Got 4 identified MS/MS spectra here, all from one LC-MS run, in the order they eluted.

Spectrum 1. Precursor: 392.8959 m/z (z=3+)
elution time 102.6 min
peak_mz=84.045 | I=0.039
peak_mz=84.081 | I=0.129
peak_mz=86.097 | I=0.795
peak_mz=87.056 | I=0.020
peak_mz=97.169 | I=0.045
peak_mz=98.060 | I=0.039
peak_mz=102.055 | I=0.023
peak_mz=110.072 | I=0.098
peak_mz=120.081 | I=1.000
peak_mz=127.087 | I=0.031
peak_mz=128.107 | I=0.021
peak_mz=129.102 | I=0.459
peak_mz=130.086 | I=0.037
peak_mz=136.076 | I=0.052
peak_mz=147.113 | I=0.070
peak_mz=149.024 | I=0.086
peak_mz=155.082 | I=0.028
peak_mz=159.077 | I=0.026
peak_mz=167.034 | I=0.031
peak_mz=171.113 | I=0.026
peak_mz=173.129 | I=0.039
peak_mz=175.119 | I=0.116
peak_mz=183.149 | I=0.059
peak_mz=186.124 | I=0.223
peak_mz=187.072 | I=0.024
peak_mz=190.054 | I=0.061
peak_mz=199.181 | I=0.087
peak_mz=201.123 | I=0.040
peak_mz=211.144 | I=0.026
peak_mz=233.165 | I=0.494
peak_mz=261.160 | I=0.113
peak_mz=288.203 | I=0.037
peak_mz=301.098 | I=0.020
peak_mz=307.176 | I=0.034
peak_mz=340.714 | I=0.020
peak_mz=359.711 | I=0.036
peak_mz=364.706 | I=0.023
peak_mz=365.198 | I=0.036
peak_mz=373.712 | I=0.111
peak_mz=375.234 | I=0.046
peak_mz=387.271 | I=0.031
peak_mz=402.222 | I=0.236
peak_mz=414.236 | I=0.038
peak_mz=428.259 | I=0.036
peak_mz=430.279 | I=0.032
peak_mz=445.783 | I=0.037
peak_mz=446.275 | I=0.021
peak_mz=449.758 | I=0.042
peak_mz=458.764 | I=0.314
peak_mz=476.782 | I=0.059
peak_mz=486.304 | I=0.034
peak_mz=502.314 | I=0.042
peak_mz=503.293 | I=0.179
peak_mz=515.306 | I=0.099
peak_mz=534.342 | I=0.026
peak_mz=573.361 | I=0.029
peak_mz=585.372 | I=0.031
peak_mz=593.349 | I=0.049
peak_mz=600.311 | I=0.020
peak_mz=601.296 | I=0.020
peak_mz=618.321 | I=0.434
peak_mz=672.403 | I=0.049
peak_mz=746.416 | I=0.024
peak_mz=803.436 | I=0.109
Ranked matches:
1) FLIGKN(deam)GASIR [0.99]
Matched intensity: 72%
Protein's organism: Drosophila melanogaster
Annotation:
peak_mz=84.045 | I=0.039 | ion=?
peak_mz=84.081 | I=0.129 | ion=immonium K-17
peak_mz=86.097 | I=0.795 | ion=immonium L/I
peak_mz=87.056 | I=0.020 | ion=?
peak_mz=97.169 | I=0.045 | ion=?
peak_mz=98.060 | I=0.039 | ion=?
peak_mz=102.055 | I=0.023 | ion=?
peak_mz=110.072 | I=0.098 | ion=?
peak_mz=120.081 | I=1.000 | ion=immonium F
peak_mz=127.087 | I=0.031 | ion=?
peak_mz=128.107 | I=0.021 | ion=?
peak_mz=129.102 | I=0.459 | ion=?
peak_mz=130.086 | I=0.037 | ion=?
peak_mz=136.076 | I=0.052 | ion=?
peak_mz=147.113 | I=0.070 | ion=?
peak_mz=149.024 | I=0.086 | ion=?
peak_mz=155.082 | I=0.028 | ion=?
peak_mz=159.077 | I=0.026 | ion=internal AS
peak_mz=167.034 | I=0.031 | ion=?
peak_mz=171.113 | I=0.026 | ion=internal IG
peak_mz=173.129 | I=0.039 | ion=internal SI-28
peak_mz=175.119 | I=0.116 | ion=y1
peak_mz=183.149 | I=0.059 | ion=?
peak_mz=186.124 | I=0.223 | ion=internal GK
peak_mz=187.072 | I=0.024 | ion=?
peak_mz=190.054 | I=0.061 | ion=?
peak_mz=199.181 | I=0.087 | ion=?
peak_mz=201.123 | I=0.040 | ion=internal SI
peak_mz=211.144 | I=0.026 | ion=?
peak_mz=233.165 | I=0.494 | ion=a2
peak_mz=261.160 | I=0.113 | ion=b2
peak_mz=288.203 | I=0.037 | ion=y2
peak_mz=301.098 | I=0.020 | ion=?
peak_mz=307.176 | I=0.034 | ion=?
peak_mz=340.714 | I=0.020 | ion=?
peak_mz=359.711 | I=0.036 | ion=?
peak_mz=364.706 | I=0.023 | ion=y7-18^2+
peak_mz=365.198 | I=0.036 | ion=y7-17^2+
peak_mz=373.712 | I=0.111 | ion=y7^2+
peak_mz=375.234 | I=0.046 | ion=y3
peak_mz=387.271 | I=0.031 | ion=?
peak_mz=402.222 | I=0.236 | ion=y8^2+
peak_mz=414.236 | I=0.038 | ion=internal IGKN(deam)
peak_mz=428.259 | I=0.036 | ion=y4-18
peak_mz=430.279 | I=0.032 | ion=?
peak_mz=445.783 | I=0.037 | ion=?
peak_mz=446.275 | I=0.021 | ion=y4
peak_mz=449.758 | I=0.042 | ion=y9-18^2+
peak_mz=458.764 | I=0.314 | ion=y9^2+
peak_mz=476.782 | I=0.059 | ion=?
peak_mz=486.304 | I=0.034 | ion=?
peak_mz=502.314 | I=0.042 | ion=?
peak_mz=503.293 | I=0.179 | ion=y5
peak_mz=515.306 | I=0.099 | ion=y10^2+
peak_mz=534.342 | I=0.026 | ion=?
peak_mz=573.361 | I=0.029 | ion=?
peak_mz=585.372 | I=0.031 | ion=?
peak_mz=593.349 | I=0.049 | ion=?
peak_mz=600.311 | I=0.020 | ion=y6-18
peak_mz=601.296 | I=0.020 | ion=y6-17
peak_mz=618.321 | I=0.434 | ion=y6
peak_mz=672.403 | I=0.049 | ion=?
peak_mz=746.416 | I=0.024 | ion=y7
peak_mz=803.436 | I=0.109 | ion=y8

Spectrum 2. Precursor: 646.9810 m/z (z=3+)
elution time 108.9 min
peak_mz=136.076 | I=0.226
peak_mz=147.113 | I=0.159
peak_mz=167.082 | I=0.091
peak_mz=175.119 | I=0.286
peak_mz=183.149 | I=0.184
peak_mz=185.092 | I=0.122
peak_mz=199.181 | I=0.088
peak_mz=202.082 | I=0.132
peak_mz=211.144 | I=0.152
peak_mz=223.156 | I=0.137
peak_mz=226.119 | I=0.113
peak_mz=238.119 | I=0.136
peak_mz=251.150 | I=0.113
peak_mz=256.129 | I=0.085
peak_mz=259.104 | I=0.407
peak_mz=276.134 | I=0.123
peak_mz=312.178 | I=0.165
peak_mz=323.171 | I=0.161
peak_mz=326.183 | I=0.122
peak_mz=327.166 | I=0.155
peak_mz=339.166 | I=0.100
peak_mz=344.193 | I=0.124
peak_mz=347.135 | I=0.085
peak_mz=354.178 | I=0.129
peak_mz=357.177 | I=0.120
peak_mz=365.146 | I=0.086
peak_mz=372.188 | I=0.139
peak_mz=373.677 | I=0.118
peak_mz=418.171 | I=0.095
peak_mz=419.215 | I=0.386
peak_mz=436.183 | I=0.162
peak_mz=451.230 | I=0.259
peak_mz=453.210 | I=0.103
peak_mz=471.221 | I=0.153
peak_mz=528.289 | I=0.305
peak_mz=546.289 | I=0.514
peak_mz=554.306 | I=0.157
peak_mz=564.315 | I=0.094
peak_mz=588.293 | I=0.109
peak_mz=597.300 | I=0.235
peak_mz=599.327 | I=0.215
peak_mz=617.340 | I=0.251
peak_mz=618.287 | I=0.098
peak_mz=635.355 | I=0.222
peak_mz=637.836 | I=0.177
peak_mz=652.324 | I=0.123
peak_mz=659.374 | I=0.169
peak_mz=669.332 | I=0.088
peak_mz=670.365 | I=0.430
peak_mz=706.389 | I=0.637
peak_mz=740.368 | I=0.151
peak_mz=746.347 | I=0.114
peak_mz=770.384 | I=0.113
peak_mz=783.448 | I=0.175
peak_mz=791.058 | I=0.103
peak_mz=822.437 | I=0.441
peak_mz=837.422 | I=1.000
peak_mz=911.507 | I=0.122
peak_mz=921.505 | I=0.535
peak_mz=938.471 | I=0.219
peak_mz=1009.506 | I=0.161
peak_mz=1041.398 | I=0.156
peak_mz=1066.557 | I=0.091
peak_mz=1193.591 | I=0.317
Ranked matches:
1) (ac)-QQTAFQPSATPADLEHR [0.85]
Matched intensity: 35%
Protein's organism: Drosophila melanogaster
Annotation:
peak_mz=136.076 | I=0.226 | ion=?
peak_mz=147.113 | I=0.159 | ion=?
peak_mz=167.082 | I=0.091 | ion=?
peak_mz=175.119 | I=0.286 | ion=y1
peak_mz=183.149 | I=0.184 | ion=?
peak_mz=185.092 | I=0.122 | ion=?
peak_mz=199.181 | I=0.088 | ion=?
peak_mz=202.082 | I=0.132 | ion=?
peak_mz=211.144 | I=0.152 | ion=?
peak_mz=223.156 | I=0.137 | ion=?
peak_mz=226.119 | I=0.113 | ion=?
peak_mz=238.119 | I=0.136 | ion=internal PSA-18
peak_mz=251.150 | I=0.113 | ion=?
peak_mz=256.129 | I=0.085 | ion=internal PSA
peak_mz=259.104 | I=0.407 | ion=?
peak_mz=276.134 | I=0.123 | ion=?
peak_mz=312.178 | I=0.165 | ion=y2
peak_mz=323.171 | I=0.161 | ion=?
peak_mz=326.183 | I=0.122 | ion=?
peak_mz=327.166 | I=0.155 | ion=?
peak_mz=339.166 | I=0.100 | ion=?
peak_mz=344.193 | I=0.124 | ion=?
peak_mz=347.135 | I=0.085 | ion=?
peak_mz=354.178 | I=0.129 | ion=?
peak_mz=357.177 | I=0.120 | ion=internal PSAT
peak_mz=365.146 | I=0.086 | ion=?
peak_mz=372.188 | I=0.139 | ion=a3
peak_mz=373.677 | I=0.118 | ion=?
peak_mz=418.171 | I=0.095 | ion=?
peak_mz=419.215 | I=0.386 | ion=y7^2+
peak_mz=436.183 | I=0.162 | ion=?
peak_mz=451.230 | I=0.259 | ion=?
peak_mz=453.210 | I=0.103 | ion=b4-18
peak_mz=471.221 | I=0.153 | ion=b4
peak_mz=528.289 | I=0.305 | ion=?
peak_mz=546.289 | I=0.514 | ion=?
peak_mz=554.306 | I=0.157 | ion=y4
peak_mz=564.315 | I=0.094 | ion=?
peak_mz=588.293 | I=0.109 | ion=y11-18^2+
peak_mz=597.300 | I=0.235 | ion=y11^2+
peak_mz=599.327 | I=0.215 | ion=?
peak_mz=617.340 | I=0.251 | ion=?
peak_mz=618.287 | I=0.098 | ion=b5
peak_mz=635.355 | I=0.222 | ion=?
peak_mz=637.836 | I=0.177 | ion=?
peak_mz=652.324 | I=0.123 | ion=y12-18^2+
peak_mz=659.374 | I=0.169 | ion=?
peak_mz=669.332 | I=0.088 | ion=y5
peak_mz=670.365 | I=0.430 | ion=?
peak_mz=706.389 | I=0.637 | ion=?
peak_mz=740.368 | I=0.151 | ion=y6
peak_mz=746.347 | I=0.114 | ion=b6
peak_mz=770.384 | I=0.113 | ion=y14^2+
peak_mz=783.448 | I=0.175 | ion=?
peak_mz=791.058 | I=0.103 | ion=?
peak_mz=822.437 | I=0.441 | ion=?
peak_mz=837.422 | I=1.000 | ion=y7
peak_mz=911.507 | I=0.122 | ion=?
peak_mz=921.505 | I=0.535 | ion=?
peak_mz=938.471 | I=0.219 | ion=y8
peak_mz=1009.506 | I=0.161 | ion=y9
peak_mz=1041.398 | I=0.156 | ion=?
peak_mz=1066.557 | I=0.091 | ion=?
peak_mz=1193.591 | I=0.317 | ion=y11

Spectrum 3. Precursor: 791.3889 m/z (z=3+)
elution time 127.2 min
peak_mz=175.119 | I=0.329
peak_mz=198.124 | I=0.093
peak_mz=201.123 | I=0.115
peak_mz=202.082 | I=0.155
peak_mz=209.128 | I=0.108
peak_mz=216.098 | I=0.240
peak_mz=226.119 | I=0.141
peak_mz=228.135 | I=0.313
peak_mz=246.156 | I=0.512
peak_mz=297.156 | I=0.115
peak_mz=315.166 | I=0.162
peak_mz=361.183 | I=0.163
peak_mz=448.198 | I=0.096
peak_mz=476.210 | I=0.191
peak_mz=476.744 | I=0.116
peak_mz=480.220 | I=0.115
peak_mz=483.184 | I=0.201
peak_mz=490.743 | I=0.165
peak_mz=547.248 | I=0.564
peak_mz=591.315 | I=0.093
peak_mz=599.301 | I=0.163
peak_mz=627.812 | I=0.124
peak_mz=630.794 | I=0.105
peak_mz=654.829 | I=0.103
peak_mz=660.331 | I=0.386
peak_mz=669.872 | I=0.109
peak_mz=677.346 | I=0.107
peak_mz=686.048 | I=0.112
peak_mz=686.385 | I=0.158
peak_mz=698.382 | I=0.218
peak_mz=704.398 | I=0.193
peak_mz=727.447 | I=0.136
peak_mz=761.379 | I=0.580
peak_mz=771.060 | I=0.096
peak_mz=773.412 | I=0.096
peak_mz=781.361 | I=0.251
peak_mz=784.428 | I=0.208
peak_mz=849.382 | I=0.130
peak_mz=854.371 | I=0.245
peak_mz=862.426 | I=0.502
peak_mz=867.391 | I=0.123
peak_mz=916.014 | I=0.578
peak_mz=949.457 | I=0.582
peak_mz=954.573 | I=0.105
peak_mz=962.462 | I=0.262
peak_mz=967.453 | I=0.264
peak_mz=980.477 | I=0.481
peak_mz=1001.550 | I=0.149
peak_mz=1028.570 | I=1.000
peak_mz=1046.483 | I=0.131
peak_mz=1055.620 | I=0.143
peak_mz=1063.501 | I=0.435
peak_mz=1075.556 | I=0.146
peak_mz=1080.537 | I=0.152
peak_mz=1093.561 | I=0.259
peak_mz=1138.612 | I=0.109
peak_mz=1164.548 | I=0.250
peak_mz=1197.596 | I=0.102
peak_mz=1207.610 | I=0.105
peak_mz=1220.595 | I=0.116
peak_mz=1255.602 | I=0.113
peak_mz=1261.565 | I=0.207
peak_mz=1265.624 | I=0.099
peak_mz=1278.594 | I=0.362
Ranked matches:
1) EM(ox)LKGEYLINTNSTTLADDAR selected as M+1 [0.99]
Matched intensity: 56%
Protein's organism: Drosophila melanogaster
Annotation:
peak_mz=175.119 | I=0.329 | ion=y1
peak_mz=198.124 | I=0.093 | ion=?
peak_mz=201.123 | I=0.115 | ion=?
peak_mz=202.082 | I=0.155 | ion=internal NS
peak_mz=209.128 | I=0.108 | ion=?
peak_mz=216.098 | I=0.240 | ion=internal NT
peak_mz=226.119 | I=0.141 | ion=?
peak_mz=228.135 | I=0.313 | ion=internal IN
peak_mz=246.156 | I=0.512 | ion=y2
peak_mz=297.156 | I=0.115 | ion=internal KGE-18
peak_mz=315.166 | I=0.162 | ion=internal KGE
peak_mz=361.183 | I=0.163 | ion=y3
peak_mz=448.198 | I=0.096 | ion=?
peak_mz=476.210 | I=0.191 | ion=y4
peak_mz=476.744 | I=0.116 | ion=?
peak_mz=480.220 | I=0.115 | ion=?
peak_mz=483.184 | I=0.201 | ion=?
peak_mz=490.743 | I=0.165 | ion=b8^2+
peak_mz=547.248 | I=0.564 | ion=y5
peak_mz=591.315 | I=0.093 | ion=?
peak_mz=599.301 | I=0.163 | ion=?
peak_mz=627.812 | I=0.124 | ion=?
peak_mz=630.794 | I=0.105 | ion=y12-18^2+
peak_mz=654.829 | I=0.103 | ion=b11^2+
peak_mz=660.331 | I=0.386 | ion=y6
peak_mz=669.872 | I=0.109 | ion=?
peak_mz=677.346 | I=0.107 | ion=?
peak_mz=686.048 | I=0.112 | ion=?
peak_mz=686.385 | I=0.158 | ion=?
peak_mz=698.382 | I=0.218 | ion=?
peak_mz=704.398 | I=0.193 | ion=?
peak_mz=727.447 | I=0.136 | ion=?
peak_mz=761.379 | I=0.580 | ion=y7
peak_mz=771.060 | I=0.096 | ion=?
peak_mz=773.412 | I=0.096 | ion=?
peak_mz=781.361 | I=0.251 | ion=?
peak_mz=784.428 | I=0.208 | ion=?
peak_mz=849.382 | I=0.130 | ion=b7-18
peak_mz=854.371 | I=0.245 | ion=?
peak_mz=862.426 | I=0.502 | ion=y8
peak_mz=867.391 | I=0.123 | ion=b7
peak_mz=916.014 | I=0.578 | ion=?
peak_mz=949.457 | I=0.582 | ion=y9
peak_mz=954.573 | I=0.105 | ion=?
peak_mz=962.462 | I=0.262 | ion=b8-18
peak_mz=967.453 | I=0.264 | ion=?
peak_mz=980.477 | I=0.481 | ion=b8
peak_mz=1001.550 | I=0.149 | ion=?
peak_mz=1028.570 | I=1.000 | ion=?
peak_mz=1046.483 | I=0.131 | ion=y10-17
peak_mz=1055.620 | I=0.143 | ion=?
peak_mz=1063.501 | I=0.435 | ion=y10
peak_mz=1075.556 | I=0.146 | ion=b9-18
peak_mz=1080.537 | I=0.152 | ion=?
peak_mz=1093.561 | I=0.259 | ion=b9
peak_mz=1138.612 | I=0.109 | ion=?
peak_mz=1164.548 | I=0.250 | ion=y11
peak_mz=1197.596 | I=0.102 | ion=?
peak_mz=1207.610 | I=0.105 | ion=b10
peak_mz=1220.595 | I=0.116 | ion=?
peak_mz=1255.602 | I=0.113 | ion=?
peak_mz=1261.565 | I=0.207 | ion=y12-17
peak_mz=1265.624 | I=0.099 | ion=?
peak_mz=1278.594 | I=0.362 | ion=y12

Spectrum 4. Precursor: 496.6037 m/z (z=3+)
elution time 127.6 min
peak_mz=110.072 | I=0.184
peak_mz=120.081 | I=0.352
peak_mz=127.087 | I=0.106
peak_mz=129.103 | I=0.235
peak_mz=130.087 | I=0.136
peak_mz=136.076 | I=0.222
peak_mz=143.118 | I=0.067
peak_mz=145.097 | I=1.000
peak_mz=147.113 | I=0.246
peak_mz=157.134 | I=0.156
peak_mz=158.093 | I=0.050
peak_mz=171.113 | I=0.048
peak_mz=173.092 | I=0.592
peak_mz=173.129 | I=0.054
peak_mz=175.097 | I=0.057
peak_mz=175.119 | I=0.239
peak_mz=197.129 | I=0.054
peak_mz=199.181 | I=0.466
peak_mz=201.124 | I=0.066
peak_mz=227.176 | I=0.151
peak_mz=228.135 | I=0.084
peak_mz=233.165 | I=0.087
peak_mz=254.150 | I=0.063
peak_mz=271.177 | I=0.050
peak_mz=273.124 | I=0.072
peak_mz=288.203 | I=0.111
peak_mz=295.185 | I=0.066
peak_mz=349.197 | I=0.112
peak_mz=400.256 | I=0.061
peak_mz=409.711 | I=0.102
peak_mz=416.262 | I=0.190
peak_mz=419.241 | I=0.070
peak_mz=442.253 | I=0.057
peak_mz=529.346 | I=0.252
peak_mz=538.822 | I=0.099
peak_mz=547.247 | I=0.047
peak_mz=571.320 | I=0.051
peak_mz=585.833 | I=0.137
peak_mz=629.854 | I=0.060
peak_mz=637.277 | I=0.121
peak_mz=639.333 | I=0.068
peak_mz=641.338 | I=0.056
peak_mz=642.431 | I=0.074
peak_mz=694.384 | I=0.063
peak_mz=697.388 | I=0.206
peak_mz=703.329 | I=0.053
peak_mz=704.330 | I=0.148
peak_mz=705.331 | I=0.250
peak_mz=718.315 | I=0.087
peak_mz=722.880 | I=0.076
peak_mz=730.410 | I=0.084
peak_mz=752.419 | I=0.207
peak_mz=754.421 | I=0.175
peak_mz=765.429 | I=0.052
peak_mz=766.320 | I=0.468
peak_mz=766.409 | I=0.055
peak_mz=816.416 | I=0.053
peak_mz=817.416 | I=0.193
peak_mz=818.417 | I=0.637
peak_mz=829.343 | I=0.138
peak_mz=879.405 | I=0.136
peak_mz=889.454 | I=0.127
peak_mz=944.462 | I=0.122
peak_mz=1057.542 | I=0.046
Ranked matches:
1) (+26)-QYDREQLLQLR [0.85]
Matched intensity: 17%
Protein's organism: Drosophila melanogaster
Annotation:
peak_mz=110.072 | I=0.184 | ion=?
peak_mz=120.081 | I=0.352 | ion=?
peak_mz=127.087 | I=0.106 | ion=a1
peak_mz=129.103 | I=0.235 | ion=?
peak_mz=130.087 | I=0.136 | ion=?
peak_mz=136.076 | I=0.222 | ion=immonium Y
peak_mz=143.118 | I=0.067 | ion=?
peak_mz=145.097 | I=1.000 | ion=?
peak_mz=147.113 | I=0.246 | ion=?
peak_mz=157.134 | I=0.156 | ion=?
peak_mz=158.093 | I=0.050 | ion=y1-17
peak_mz=171.113 | I=0.048 | ion=?
peak_mz=173.092 | I=0.592 | ion=?
peak_mz=173.129 | I=0.054 | ion=?
peak_mz=175.097 | I=0.057 | ion=?
peak_mz=175.119 | I=0.239 | ion=y1
peak_mz=197.129 | I=0.054 | ion=?
peak_mz=199.181 | I=0.466 | ion=?
peak_mz=201.124 | I=0.066 | ion=?
peak_mz=227.176 | I=0.151 | ion=?
peak_mz=228.135 | I=0.084 | ion=?
peak_mz=233.165 | I=0.087 | ion=?
peak_mz=254.150 | I=0.063 | ion=?
peak_mz=271.177 | I=0.050 | ion=y2-17
peak_mz=273.124 | I=0.072 | ion=?
peak_mz=288.203 | I=0.111 | ion=y2
peak_mz=295.185 | I=0.066 | ion=?
peak_mz=349.197 | I=0.112 | ion=?
peak_mz=400.256 | I=0.061 | ion=?
peak_mz=409.711 | I=0.102 | ion=?
peak_mz=416.262 | I=0.190 | ion=y3
peak_mz=419.241 | I=0.070 | ion=?
peak_mz=442.253 | I=0.057 | ion=?
peak_mz=529.346 | I=0.252 | ion=y4
peak_mz=538.822 | I=0.099 | ion=?
peak_mz=547.247 | I=0.047 | ion=?
peak_mz=571.320 | I=0.051 | ion=?
peak_mz=585.833 | I=0.137 | ion=y9^2+
peak_mz=629.854 | I=0.060 | ion=?
peak_mz=637.277 | I=0.121 | ion=?
peak_mz=639.333 | I=0.068 | ion=?
peak_mz=641.338 | I=0.056 | ion=?
peak_mz=642.431 | I=0.074 | ion=y5
peak_mz=694.384 | I=0.063 | ion=?
peak_mz=697.388 | I=0.206 | ion=?
peak_mz=703.329 | I=0.053 | ion=?
peak_mz=704.330 | I=0.148 | ion=?
peak_mz=705.331 | I=0.250 | ion=?
peak_mz=718.315 | I=0.087 | ion=b5
peak_mz=722.880 | I=0.076 | ion=?
peak_mz=730.410 | I=0.084 | ion=?
peak_mz=752.419 | I=0.207 | ion=?
peak_mz=754.421 | I=0.175 | ion=?
peak_mz=765.429 | I=0.052 | ion=?
peak_mz=766.320 | I=0.468 | ion=?
peak_mz=766.409 | I=0.055 | ion=?
peak_mz=816.416 | I=0.053 | ion=?
peak_mz=817.416 | I=0.193 | ion=?
peak_mz=818.417 | I=0.637 | ion=?
peak_mz=829.343 | I=0.138 | ion=b6-17
peak_mz=879.405 | I=0.136 | ion=?
peak_mz=889.454 | I=0.127 | ion=?
peak_mz=944.462 | I=0.122 | ion=?
peak_mz=1057.542 | I=0.046 | ion=?

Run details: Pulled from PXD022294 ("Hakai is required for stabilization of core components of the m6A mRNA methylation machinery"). The sample was sourced from Drosophila melanogaster. Sample conditions: strain: S2R+; material: cells; genotype: control knockdown (lacZ dsRNA). Cleavage enzyme: trypsin. For these measurements the instrument was Q Exactive Plus and fragmentation was done by HCD.